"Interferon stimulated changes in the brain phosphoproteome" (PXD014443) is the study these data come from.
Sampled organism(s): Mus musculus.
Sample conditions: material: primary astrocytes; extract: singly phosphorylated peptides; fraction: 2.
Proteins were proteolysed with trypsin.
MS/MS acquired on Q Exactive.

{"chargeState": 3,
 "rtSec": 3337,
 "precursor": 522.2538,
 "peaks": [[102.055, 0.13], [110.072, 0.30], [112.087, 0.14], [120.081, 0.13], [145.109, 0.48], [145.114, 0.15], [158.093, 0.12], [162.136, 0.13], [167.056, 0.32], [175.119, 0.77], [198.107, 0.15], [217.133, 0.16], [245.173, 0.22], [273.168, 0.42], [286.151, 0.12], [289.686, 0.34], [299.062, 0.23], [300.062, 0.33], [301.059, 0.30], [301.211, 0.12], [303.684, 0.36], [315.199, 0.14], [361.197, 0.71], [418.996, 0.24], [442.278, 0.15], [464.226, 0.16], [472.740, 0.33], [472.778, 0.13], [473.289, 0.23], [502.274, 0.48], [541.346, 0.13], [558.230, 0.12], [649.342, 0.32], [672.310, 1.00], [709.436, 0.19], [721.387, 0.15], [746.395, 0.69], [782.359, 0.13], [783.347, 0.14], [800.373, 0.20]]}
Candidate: [iTRAQ4plex]-RVS[Phospho]HDPFAQQR (99%)
Theoretical neutral mass: 1563.7429 Da
Share of listed intensity explained: 44%
Bonds covered: 5 of 10
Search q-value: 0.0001
Source protein: Receptor-interacting serine/threonine-protein kinase 1 (Ripk1, Q60855)
Protein positions: 413-423
Precursor neutral mass: 1563.740 Da
Order taken from the database: V2-D5, A8-Q10
Peaks accounted for:
110.072	imm. H
112.087	imm. R-NH3
120.081	imm. F
145.109	intact tag
158.093	y1-NH3
175.119	y1
286.151	y2-NH3
301.211	b1
303.684	b4-H3PO4^2+
361.197	b5-H3PO4^2+
502.274	y4
649.342	y5
721.387	b5-H3PO4
746.395	y6